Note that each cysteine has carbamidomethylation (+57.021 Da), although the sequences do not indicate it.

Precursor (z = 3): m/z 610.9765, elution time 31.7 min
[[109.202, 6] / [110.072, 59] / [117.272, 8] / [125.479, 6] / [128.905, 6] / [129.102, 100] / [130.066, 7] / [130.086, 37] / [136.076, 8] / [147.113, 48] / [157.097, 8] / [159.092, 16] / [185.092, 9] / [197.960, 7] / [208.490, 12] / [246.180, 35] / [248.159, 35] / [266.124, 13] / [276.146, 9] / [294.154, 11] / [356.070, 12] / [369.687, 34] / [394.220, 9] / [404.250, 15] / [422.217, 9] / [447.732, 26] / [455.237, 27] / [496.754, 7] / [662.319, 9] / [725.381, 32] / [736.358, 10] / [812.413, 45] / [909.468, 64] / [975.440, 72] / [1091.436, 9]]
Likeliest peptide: GVHQKEGWPSSAYGVTK [confident]
Modified residues: none; Molecular formula: C82H123N23O25; Theoretical neutral mass: 1829.9060 Da; Precursor mass error: +0.9 ppm; Matched intensity: 69%; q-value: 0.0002; Observed mass: 1829.908 Da; Order not fixed by the main ion series: G1-V2, K5-W8, S11-Y13, G14-V15
Fragment matches: Imm-H (110.072), a2 (129.102), y1-NH3 (130.086), Imm-Y (136.076), y1 (147.113), b2 (157.097), Imm-W (159.092), int PS (185.092), y2 (248.159), int HQ (266.124), b3-H2O (276.146), b3 (294.154), a4 (394.220), y4 (404.250), b4 (422.217), y9^2+ (455.237), b6-NH3 (662.319), y7 (725.381), y8 (812.413), y9 (909.468)

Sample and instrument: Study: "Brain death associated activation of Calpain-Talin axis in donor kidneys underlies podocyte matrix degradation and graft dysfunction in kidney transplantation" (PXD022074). Material from Homo sapiens was analysed. Conditions of this sample: run type: fraction series; material: kidney cortex biopsy, pooled; fraction: gel slice 17. Digested with trypsin. Spectrometer: Q Exactive HF.